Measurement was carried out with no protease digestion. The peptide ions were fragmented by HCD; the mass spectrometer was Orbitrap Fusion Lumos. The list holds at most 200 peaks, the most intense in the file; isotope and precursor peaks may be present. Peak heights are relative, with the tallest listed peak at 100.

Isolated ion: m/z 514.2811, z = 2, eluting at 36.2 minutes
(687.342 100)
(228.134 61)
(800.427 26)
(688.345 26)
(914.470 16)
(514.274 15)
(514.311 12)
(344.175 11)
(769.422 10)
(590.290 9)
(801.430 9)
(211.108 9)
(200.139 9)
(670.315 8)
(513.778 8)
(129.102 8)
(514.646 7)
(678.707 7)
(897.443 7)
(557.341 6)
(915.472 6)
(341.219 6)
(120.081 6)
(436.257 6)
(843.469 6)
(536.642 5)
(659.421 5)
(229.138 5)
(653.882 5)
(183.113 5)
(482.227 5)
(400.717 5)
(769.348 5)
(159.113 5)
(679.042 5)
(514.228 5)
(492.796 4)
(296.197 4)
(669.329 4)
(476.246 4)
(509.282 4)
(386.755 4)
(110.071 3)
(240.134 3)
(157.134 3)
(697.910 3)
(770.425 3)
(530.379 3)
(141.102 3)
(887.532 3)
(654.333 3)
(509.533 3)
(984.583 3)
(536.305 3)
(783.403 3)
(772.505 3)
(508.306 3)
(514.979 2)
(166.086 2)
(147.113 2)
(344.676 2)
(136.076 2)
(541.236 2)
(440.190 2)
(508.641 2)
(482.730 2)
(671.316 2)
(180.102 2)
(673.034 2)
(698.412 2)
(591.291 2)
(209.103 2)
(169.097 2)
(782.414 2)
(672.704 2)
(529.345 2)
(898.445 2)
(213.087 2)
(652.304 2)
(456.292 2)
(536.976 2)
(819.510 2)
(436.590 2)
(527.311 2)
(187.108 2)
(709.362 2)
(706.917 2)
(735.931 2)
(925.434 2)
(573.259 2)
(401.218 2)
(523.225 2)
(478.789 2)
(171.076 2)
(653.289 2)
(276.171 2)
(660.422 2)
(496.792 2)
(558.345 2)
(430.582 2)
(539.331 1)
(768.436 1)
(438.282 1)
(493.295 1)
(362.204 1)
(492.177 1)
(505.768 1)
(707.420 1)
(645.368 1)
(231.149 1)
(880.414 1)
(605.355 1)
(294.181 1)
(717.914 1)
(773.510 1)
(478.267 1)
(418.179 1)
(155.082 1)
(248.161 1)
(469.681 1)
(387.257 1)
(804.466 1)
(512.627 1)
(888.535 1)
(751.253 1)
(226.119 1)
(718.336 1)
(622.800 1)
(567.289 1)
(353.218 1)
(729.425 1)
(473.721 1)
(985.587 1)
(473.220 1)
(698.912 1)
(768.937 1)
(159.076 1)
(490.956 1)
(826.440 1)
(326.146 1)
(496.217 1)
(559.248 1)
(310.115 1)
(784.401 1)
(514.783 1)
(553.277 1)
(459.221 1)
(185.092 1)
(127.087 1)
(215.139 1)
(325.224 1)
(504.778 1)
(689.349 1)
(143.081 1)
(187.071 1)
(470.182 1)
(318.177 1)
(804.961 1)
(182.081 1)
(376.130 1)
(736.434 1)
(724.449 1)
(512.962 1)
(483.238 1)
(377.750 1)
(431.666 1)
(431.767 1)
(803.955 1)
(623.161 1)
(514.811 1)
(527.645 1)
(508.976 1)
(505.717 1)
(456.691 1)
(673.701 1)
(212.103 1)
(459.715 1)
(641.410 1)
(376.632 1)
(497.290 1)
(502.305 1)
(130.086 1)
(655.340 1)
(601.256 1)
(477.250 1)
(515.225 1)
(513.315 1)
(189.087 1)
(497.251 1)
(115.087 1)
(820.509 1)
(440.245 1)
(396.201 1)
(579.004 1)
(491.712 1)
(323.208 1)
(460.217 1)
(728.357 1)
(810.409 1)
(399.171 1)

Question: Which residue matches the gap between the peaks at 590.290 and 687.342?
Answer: The spacing of 97.052 matches proline (P), whose residue mass is 97.053.

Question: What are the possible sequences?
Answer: INLPNNNTK
Conf.: 99%

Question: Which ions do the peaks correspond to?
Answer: 129.10 y1-18 | 130.09 y1-17 | 147.11 y1 | 200.14 a2 | 211.11 b2-17 | 212.10 int(PN) | 228.13 b2 | 229.14 b2 iso1 | 248.16 y2 | 323.21 b3-18 | 326.15 int(PNN) | 341.22 b3 | 344.18 y6^2+ | 344.68 y6^2+ iso1 | 362.20 y3 | 400.72 y7^2+ | 401.22 y7^2+ iso1 | 440.19 int(PNNN) | 459.22 y4-17 | 476.25 y4 | 477.25 y4 iso1 | 505.77 parent-17^2+ | 541.24 int(PNNNT) | 573.26 y5-17 | 590.29 y5 | 591.29 y5 iso1 | 669.33 y6-18 | 670.32 y6-17 | 671.32 y6-17 iso1 | 687.34 y6 | 688.35 y6 iso1 | 689.35 y6 iso2 | 782.41 y7-18 | 783.40 y7-17 | 784.40 y7-17 iso1 | 800.43 y7 | 801.43 y7 iso1 | 897.44 y8-17 | 898.45 y8-17 iso1 | 914.47 y8 | 915.47 y8 iso1

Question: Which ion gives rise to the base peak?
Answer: Ion: y6. m/z: 687.342. Corresponds to the last 6 residues (PNNNTK), charge 1+.

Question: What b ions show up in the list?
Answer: b2 and b3.

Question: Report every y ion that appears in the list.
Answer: y1, y2, y3, y4, y5, y6, y7 and y8.